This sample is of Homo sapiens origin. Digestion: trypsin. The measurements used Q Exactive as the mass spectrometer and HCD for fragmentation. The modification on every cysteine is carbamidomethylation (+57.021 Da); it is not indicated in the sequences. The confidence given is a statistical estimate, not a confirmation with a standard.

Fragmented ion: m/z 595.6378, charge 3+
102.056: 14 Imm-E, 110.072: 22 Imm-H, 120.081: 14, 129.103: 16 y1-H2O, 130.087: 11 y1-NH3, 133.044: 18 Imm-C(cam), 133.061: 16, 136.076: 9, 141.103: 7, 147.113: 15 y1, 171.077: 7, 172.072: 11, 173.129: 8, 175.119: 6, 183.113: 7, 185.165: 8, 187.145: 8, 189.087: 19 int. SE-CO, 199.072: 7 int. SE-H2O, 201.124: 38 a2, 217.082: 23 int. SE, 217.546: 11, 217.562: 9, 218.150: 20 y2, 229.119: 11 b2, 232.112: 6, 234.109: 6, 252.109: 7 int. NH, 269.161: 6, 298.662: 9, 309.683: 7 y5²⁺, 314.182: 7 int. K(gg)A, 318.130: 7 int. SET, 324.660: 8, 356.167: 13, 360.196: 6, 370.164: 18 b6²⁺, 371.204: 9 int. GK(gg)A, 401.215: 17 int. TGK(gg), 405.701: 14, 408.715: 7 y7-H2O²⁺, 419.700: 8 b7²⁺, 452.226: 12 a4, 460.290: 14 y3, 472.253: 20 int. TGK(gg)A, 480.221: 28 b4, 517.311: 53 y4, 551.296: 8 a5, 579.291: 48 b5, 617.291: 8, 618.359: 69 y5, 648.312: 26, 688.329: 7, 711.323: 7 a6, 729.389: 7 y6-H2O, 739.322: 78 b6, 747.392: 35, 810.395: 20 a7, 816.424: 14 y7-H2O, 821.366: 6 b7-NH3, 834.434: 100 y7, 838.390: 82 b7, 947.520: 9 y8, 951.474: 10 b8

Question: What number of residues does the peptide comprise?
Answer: Residue count: 15.

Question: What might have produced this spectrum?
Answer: DLNHVCVISETGK(gg)AK
Posterior probability: 99%